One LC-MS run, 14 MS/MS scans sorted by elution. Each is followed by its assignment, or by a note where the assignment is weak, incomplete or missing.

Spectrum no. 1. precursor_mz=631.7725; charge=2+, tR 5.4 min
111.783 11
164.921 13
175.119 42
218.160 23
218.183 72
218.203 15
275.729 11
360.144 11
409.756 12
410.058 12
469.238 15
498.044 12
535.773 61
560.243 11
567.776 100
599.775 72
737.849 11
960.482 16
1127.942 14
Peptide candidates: unknown

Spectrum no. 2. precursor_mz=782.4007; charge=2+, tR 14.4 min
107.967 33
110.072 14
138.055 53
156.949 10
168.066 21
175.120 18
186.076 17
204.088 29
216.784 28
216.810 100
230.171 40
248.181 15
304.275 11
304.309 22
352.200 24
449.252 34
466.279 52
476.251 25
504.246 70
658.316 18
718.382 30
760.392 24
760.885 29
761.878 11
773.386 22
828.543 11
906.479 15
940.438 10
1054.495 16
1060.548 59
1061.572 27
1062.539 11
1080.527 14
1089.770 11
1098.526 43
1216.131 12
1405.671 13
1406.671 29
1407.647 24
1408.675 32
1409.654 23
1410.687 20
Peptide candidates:
1. [+229.1629]-GGC[+57.0215]PGPGGAGTPPPR: 80%
Fragment ions:
107.967 33 ?
110.072 14 ?
138.055 53 ?
156.949 10 ?
168.066 21 ?
175.120 18 y(1)
186.076 17 ?
204.088 29 ?
216.784 28 ?
216.810 100 ?
230.171 40 whole tag
248.181 15 ?
304.275 11 ?
304.309 22 ?
352.200 24 y(3)-NH3
449.252 34 y(4)-NH3
466.279 52 y(4)
476.251 25 a(3)
504.246 70 b(3)
658.316 18 b(5)
718.382 30 ?
760.392 24 ?
760.885 29 ?
761.878 11 ?
773.386 22 prec-H2O++
828.543 11 ?
906.479 15 y(10)
940.438 10 b(9)
1054.495 16 ?
1060.548 59 y(12)
1061.572 27 ?
1062.539 11 ?
1080.527 14 b(11)-H2O
1089.770 11 ?
1098.526 43 b(11)
1216.131 12 ?
1405.671 13 ?
1406.671 29 ?
1407.647 24 ?
1408.675 32 ?
1409.654 23 ?
1410.687 20 ?

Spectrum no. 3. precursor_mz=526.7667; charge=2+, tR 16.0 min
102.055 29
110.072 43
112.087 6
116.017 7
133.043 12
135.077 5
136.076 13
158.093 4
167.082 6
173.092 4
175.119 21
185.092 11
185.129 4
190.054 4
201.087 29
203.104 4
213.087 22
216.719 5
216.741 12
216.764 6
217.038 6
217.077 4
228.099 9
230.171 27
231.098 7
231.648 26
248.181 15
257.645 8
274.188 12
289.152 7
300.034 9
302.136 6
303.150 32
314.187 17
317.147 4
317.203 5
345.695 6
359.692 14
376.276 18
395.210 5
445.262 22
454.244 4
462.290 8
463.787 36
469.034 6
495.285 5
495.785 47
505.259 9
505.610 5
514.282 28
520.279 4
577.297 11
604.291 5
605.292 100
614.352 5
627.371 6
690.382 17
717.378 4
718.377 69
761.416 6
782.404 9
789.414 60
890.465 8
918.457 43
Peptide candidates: unidentified

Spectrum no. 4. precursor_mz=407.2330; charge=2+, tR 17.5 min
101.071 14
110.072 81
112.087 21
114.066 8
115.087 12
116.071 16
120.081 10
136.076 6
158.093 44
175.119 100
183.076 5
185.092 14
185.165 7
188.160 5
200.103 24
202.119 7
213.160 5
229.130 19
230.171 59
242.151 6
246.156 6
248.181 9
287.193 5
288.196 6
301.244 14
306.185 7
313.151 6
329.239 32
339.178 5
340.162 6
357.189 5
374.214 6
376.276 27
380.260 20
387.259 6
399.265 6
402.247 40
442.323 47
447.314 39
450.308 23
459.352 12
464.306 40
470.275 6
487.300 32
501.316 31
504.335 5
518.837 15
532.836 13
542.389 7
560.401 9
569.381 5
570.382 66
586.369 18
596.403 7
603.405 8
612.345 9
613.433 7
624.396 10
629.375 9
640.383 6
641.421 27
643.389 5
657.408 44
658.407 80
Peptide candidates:
1. [+42.0106]-AAQVGAVR: 60%
Fragment ions:
101.071 14 imm Q
110.072 81 ?
112.087 21 imm R-NH3
114.066 8 ?
115.087 12 ?
116.071 16 ?
120.081 10 ?
136.076 6 ?
158.093 44 y(1)-NH3
175.119 100 y(1)
183.076 5 ?
185.092 14 b(2)
185.165 7 ?
188.160 5 ?
200.103 24 ?
202.119 7 ?
213.160 5 ?
229.130 19 ?
230.171 59 ?
242.151 6 ?
246.156 6 ?
248.181 9 ?
287.193 5 ?
288.196 6 ?
301.244 14 ?
306.185 7 ?
313.151 6 b(3)
329.239 32 ?
339.178 5 ?
340.162 6 ?
357.189 5 ?
374.214 6 ?
376.276 27 ?
380.260 20 ?
387.259 6 ?
399.265 6 ?
402.247 40 y(4)
442.323 47 ?
447.314 39 ?
450.308 23 ?
459.352 12 ?
464.306 40 ?
470.275 6 ?
487.300 32 ?
501.316 31 y(5)
504.335 5 ?
518.837 15 ?
532.836 13 ?
542.389 7 ?
560.401 9 ?
569.381 5 ?
570.382 66 ?
586.369 18 ?
596.403 7 ?
603.405 8 ?
612.345 9 y(6)-NH3
613.433 7 ?
624.396 10 ?
629.375 9 y(6)
640.383 6 ?
641.421 27 ?
643.389 5 ?
657.408 44 ?
658.407 80 ?

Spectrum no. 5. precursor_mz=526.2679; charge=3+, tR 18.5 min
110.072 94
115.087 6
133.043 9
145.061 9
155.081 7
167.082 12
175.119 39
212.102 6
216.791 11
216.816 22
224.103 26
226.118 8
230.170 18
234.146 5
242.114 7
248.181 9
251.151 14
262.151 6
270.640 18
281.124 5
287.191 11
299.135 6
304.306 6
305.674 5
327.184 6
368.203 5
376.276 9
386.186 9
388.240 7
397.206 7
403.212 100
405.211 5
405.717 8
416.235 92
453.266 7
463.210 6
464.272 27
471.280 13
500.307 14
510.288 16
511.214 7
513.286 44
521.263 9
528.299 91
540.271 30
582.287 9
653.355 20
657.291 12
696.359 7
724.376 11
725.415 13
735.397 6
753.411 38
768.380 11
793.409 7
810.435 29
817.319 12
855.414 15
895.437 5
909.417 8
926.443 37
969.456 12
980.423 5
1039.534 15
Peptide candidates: unidentified

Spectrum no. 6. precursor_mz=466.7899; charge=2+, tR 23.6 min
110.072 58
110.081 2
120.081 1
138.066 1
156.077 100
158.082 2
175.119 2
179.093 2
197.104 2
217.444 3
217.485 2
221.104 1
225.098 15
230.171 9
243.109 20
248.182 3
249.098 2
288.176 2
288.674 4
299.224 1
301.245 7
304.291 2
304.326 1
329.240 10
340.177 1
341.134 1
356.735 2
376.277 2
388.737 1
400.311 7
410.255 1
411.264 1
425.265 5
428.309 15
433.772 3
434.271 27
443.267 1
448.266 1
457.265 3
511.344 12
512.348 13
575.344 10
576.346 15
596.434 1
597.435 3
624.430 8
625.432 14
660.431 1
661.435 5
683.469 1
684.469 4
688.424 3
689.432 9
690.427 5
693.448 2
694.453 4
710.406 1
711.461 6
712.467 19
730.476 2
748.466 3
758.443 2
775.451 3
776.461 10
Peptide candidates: not identified

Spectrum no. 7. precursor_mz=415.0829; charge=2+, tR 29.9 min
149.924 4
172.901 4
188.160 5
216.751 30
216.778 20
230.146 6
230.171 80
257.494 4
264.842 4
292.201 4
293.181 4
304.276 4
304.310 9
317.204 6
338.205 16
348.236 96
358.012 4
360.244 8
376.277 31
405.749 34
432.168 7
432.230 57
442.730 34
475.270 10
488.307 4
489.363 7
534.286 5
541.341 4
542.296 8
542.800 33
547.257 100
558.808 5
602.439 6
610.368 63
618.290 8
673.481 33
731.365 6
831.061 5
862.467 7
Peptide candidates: none found

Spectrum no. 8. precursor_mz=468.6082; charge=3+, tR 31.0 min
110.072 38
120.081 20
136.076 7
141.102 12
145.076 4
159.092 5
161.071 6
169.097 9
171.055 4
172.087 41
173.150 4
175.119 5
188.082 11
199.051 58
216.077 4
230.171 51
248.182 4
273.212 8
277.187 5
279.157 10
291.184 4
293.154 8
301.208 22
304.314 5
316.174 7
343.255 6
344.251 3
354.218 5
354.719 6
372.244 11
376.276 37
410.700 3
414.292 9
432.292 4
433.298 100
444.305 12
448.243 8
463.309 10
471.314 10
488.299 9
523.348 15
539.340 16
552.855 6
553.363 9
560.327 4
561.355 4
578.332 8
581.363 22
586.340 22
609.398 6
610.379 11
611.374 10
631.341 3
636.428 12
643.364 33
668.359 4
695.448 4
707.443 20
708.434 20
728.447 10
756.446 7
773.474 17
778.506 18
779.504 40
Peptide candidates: no reliable match

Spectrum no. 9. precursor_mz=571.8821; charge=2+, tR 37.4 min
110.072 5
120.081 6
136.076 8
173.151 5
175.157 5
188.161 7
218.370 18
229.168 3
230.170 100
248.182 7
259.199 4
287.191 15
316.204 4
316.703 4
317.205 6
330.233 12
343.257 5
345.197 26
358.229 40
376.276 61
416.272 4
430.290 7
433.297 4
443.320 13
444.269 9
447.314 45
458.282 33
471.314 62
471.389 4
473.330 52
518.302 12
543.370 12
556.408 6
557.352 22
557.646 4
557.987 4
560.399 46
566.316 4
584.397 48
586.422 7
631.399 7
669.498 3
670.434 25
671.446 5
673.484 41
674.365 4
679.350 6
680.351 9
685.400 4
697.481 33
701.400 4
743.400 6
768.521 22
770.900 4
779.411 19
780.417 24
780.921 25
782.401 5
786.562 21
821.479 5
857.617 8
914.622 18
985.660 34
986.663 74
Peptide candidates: not identified
Part of the spectrum fits: [+229.1629]-GAIILAK[+229.1629] (2+, m/z 572.40): 358.229: b(2), 376.276: y(1), 447.314: y(2), 471.314: b(3), 560.399: y(3), 584.397: b(4), 673.484: y(4), 697.481: b(5), 768.521: b(6), 786.562: y(5)

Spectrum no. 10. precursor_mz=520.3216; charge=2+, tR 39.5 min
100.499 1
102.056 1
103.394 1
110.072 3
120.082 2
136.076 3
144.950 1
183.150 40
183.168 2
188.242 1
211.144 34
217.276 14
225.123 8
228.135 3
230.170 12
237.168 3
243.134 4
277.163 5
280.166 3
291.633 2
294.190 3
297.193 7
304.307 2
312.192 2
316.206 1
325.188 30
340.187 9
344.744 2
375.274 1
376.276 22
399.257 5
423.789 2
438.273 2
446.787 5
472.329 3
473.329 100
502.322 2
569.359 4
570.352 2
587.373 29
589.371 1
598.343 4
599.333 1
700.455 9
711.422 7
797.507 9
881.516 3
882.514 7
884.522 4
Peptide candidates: no peptide assigned

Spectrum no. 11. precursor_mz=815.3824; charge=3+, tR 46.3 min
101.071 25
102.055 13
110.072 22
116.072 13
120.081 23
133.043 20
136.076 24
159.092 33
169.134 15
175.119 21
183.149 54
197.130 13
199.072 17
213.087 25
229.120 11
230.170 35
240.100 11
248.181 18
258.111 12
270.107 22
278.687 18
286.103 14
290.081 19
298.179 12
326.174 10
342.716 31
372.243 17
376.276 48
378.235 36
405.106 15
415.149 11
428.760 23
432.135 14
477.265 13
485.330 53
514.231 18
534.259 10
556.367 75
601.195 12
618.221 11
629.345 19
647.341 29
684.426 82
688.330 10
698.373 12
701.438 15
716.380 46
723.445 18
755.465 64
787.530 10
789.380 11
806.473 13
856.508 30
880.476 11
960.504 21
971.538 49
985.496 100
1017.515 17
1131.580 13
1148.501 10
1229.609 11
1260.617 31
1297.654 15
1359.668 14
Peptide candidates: not identified

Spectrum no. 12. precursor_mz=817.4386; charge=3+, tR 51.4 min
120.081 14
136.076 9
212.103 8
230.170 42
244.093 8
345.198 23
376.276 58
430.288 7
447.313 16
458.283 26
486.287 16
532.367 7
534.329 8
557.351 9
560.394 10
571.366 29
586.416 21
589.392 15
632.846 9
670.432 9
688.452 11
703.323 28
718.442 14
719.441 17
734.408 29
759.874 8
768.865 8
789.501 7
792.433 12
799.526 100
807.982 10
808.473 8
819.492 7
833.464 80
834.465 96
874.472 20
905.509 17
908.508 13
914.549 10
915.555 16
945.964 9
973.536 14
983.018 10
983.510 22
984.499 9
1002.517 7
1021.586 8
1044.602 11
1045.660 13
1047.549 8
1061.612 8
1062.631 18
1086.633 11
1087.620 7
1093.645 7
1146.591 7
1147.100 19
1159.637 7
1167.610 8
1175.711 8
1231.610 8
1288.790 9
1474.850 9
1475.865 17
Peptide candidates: no confident match

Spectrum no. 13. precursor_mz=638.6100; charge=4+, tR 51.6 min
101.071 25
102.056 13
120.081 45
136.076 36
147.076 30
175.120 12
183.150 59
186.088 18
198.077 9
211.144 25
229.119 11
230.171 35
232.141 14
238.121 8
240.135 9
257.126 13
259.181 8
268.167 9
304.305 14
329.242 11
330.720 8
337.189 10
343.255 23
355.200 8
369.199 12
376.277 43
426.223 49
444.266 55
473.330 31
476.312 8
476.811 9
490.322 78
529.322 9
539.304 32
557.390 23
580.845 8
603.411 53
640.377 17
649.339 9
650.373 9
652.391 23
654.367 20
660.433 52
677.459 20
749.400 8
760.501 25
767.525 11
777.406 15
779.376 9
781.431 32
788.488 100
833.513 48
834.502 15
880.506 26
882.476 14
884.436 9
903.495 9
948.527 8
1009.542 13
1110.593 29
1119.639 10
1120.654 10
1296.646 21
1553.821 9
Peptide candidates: no reliable match

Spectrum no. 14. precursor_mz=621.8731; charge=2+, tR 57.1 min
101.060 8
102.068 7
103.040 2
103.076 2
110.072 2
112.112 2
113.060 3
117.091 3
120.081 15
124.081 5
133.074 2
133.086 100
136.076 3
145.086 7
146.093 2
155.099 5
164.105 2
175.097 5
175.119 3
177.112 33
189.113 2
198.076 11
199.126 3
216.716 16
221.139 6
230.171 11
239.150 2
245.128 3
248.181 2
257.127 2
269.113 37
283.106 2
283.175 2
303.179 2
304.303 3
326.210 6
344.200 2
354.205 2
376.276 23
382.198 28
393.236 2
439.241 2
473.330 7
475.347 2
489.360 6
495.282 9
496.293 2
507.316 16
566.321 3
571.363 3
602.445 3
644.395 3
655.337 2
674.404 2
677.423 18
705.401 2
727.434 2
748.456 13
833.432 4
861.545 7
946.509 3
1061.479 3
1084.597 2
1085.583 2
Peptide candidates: no confident match

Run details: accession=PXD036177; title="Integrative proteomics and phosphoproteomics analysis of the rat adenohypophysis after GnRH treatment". Source species: Rattus norvegicus. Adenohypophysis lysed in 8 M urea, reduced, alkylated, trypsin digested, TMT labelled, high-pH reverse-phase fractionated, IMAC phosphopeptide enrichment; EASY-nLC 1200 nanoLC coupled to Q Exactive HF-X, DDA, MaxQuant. Experimental condition: material: adenohypophysis; multiplexed conditions: negative control and GnRH (gonadorelin) treated. Protein digestion was performed with trypsin. The experiment used HCD for fragmentation.